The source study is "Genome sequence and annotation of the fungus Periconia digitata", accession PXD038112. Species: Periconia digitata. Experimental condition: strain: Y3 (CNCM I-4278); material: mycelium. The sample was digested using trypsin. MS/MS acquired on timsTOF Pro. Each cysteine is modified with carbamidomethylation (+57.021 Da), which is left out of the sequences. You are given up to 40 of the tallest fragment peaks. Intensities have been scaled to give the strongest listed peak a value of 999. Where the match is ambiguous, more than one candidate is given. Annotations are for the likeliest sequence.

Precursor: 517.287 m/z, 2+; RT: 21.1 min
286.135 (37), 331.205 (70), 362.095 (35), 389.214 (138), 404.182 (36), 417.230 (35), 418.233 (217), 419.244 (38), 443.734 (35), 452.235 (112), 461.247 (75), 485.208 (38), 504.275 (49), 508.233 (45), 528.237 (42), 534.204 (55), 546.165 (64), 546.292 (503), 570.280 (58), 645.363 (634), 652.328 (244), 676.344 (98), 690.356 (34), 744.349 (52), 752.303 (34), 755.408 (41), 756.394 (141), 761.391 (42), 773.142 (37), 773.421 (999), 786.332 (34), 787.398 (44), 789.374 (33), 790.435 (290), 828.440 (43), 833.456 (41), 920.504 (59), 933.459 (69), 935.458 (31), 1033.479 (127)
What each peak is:
  331.205 y3
  389.214 b3
  418.233 y4
  452.235 y8-NH3++
  546.292 y5
  645.363 y6
  755.408 y7-H2O
  756.394 y7-NH3
  773.421 y7
  920.504 y8
Interpretation: LFQVQSVGR - very strong
Cleavages seen: 6 of 8; Source protein: Mitochondrial thiamine pyrophosphate carrier 1 (PDIGIT_LOCUS8355, A0A9W4UI25); Position in protein: 63-71; Protein's organism: Periconia digitata; Observed mass: 1032.559 Da